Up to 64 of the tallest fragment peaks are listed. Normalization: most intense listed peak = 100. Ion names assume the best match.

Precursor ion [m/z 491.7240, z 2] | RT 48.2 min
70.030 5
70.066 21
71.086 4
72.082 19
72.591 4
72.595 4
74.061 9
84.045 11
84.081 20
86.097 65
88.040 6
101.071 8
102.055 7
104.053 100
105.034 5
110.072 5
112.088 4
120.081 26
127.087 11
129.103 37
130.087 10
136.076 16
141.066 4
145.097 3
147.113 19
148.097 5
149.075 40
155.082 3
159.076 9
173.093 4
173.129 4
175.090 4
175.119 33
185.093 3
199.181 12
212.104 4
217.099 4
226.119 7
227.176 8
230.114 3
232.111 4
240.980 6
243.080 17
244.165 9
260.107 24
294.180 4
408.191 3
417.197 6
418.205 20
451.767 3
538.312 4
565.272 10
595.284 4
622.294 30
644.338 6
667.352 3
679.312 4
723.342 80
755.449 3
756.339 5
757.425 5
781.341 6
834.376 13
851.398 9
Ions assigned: 74.061 is imm T, 84.045 is imm Q-NH3, 88.040 is imm D, 101.071 is imm Q, 104.053 is imm M, 112.088 is imm R-NH3, 120.081 is imm F, 141.066 is internal-TG-H2O, 159.076 is internal-TG, 175.119 is y1, 212.104 is internal-QT-H2O, 230.114 is internal-QT, 232.111 is a2, 243.080 is b2-NH3, 260.107 is b2, 417.197 is y8-H2O^2, 418.205 is y4, 565.272 is y5, 622.294 is y6, 723.342 is y7, 834.376 is y8-NH3, 851.398 is y8
What it could be: {"MQTGFGADR": "almost certain, 99%"}
Modifications: none; Precursor mass error: -0.4 ppm; Backbone bonds with an ion: 6 of 8; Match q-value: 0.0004; Neutral mass: 981.433 Da

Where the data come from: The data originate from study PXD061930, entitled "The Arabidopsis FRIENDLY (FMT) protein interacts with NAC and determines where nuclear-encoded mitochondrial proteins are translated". Sampled organism(s): Arabidopsis thaliana. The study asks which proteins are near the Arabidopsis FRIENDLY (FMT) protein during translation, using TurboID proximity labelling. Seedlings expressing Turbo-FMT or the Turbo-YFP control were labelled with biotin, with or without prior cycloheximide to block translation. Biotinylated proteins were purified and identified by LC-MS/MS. The sample: material: seedlings; time: 8 days growth, 6 h biotin labelling; medium: liquid medium; extract: streptavidin-purified biotinylated proteins, on-bead trypsin digest. Digestion of the proteins employed trypsin. What were the spectra measured on? Q Exactive Plus.